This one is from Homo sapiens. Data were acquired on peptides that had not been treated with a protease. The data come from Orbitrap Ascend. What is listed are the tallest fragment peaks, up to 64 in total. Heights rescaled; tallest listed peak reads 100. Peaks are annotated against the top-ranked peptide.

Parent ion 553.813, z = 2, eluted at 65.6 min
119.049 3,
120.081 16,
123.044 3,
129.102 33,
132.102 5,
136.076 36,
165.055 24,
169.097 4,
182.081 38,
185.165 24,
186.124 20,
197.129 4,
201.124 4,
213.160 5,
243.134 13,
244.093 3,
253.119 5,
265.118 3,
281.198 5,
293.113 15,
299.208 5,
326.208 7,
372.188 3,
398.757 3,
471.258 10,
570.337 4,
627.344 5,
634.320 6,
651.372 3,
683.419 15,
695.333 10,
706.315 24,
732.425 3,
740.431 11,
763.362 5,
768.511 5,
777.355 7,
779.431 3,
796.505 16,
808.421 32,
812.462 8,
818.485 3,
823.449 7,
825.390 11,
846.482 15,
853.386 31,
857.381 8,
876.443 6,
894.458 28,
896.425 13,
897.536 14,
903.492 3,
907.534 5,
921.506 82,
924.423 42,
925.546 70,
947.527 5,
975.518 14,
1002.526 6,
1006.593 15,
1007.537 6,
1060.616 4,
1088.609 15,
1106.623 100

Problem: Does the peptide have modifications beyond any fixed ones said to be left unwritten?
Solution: None to report.

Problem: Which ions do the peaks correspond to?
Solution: 182.081 = y1 +Y | 695.333 = y5 | 808.421 = y6 +L | 921.506 = y7 +L | 186.124 = b2 +GK | 299.208 = b3 +L | 683.419 = b6 +LRD | 796.505 = b7 +L | 398.757 = b7^2 | 925.546 = b8 +E | 293.113 = y2-18 | 903.492 = y7-18 | 169.097 = b2-17 | 281.198 = b3-18 | 907.534 = b8-18 | 768.511 = a7 | 1106.623 = p | 136.076 = immonium Y

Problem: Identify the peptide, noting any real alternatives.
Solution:
1. GKLLRDLEY 99%
Probably mixed in: FTARDDFAY (2+), giving 253.119 = y2 | 706.315 = b6 | 853.386 = b7 | 857.381 = y7 | 924.423 = b8